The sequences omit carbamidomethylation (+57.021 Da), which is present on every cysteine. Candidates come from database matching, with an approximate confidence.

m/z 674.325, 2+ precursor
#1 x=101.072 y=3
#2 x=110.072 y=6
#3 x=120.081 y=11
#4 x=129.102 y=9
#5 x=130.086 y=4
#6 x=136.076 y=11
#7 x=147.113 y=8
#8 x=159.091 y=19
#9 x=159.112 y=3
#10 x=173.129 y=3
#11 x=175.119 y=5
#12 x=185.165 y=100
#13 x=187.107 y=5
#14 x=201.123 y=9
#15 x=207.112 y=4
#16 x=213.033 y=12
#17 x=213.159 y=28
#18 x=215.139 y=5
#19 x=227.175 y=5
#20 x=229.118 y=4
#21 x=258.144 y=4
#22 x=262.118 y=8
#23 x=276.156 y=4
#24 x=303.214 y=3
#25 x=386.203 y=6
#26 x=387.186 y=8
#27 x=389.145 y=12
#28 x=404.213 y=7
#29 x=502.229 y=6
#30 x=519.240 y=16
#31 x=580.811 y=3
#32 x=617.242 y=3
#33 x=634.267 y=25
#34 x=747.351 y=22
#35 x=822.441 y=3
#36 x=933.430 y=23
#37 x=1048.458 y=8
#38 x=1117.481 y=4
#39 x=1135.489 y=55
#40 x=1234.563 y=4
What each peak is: {"185.17": "a2", "1135.49": "y9", "213.16": "b2", "634.27": "y5", "933.43": "y7", "747.35": "y6", "159.09": "W immonium", "519.24": "y4", "389.15": "internal SDW", "129.10": "y1-H2O", "201.12": "internal LD-CO", "387.19": "y3-NH3", "1048.46": "y8", "147.11": "y1", "404.21": "y3", "386.20": "y3-H2O", "502.23": "internal SDWL", "187.11": "internal VS", "229.12": "internal LD", "276.16": "y2", "130.09": "y1-NH3", "1234.56": "y10", "258.14": "y2-H2O", "1117.48": "y9-H2O", "617.24": "y5-NH3", "101.07": "Q immonium", "159.11": "internal VS-CO"}
Suggested sequence: LVSDWLDDQEK, 0.99
Modified residues: none | Chemical formula: C59H90N14O22 | Cleavages seen: 10 of 10

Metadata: The material is from Danio rerio. Experimental condition: material: whole brain homogenate. enzyme=trypsin. MS/MS acquired on Q Exactive.